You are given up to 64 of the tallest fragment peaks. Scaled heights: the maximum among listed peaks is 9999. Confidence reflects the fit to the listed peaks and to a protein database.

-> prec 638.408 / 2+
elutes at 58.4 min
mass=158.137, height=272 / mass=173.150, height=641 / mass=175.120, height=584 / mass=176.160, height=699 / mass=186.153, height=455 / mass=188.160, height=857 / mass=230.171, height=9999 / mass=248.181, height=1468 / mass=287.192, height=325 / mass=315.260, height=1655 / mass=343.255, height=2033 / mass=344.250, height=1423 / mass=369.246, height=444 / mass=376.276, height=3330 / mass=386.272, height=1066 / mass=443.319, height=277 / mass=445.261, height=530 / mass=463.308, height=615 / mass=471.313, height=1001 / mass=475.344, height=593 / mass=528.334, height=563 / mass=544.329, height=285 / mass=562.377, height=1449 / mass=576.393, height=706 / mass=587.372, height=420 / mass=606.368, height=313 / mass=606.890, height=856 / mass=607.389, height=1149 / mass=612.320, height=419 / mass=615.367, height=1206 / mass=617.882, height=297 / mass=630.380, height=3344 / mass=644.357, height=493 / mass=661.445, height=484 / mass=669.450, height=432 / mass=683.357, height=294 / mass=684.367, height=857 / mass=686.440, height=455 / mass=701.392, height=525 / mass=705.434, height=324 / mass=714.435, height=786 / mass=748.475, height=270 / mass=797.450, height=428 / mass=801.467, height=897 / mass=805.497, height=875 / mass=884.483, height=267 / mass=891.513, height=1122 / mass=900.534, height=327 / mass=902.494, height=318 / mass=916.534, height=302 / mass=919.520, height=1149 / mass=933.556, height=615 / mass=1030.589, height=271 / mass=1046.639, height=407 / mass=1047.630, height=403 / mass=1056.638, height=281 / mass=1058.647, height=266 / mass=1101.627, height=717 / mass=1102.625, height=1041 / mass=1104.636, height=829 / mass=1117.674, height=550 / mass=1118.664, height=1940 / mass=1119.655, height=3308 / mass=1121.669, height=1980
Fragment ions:
- y1, 376.276
- y2, 475.344
- y3, 562.377
- y4, 661.445
- y5, 748.475
- y6, 805.497
- y7, 933.556
- b1, 343.255
- b2, 471.313
- b3, 528.334
- b4, 615.367
- b5, 714.435
- b6, 801.467
- b7, 900.534
- y7-NH3, 916.534
- a1, 315.260
- a2, 443.319
- a4, 587.372
- a5, 686.440
- cleaved tag, 230.171
Interpretation: [TMT6plex]-LQGSVSVK[TMT6plex] [0.99]
Modifications: a TMT 6/10/11-plex tag on the N-terminus and a TMT 6/10/11-plex tag on K8 | Chemical formula: C51[13C]8H104N12[15N]2O16 | Explained intensity: 44% | Cleavages seen: 7 of 7 | Protein's organism: Mus musculus | Order not fixed by the main ion series: none

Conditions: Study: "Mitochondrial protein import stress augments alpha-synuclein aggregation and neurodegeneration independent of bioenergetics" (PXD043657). Sample organism: Mus musculus. Recorded for this sample: material: spinal cord, Triton X-100 insoluble fraction; extract: 0.5% Triton X-100 insoluble fraction. Digestion protease: trypsin. Instrument for these spectra: Orbitrap Fusion Lumos.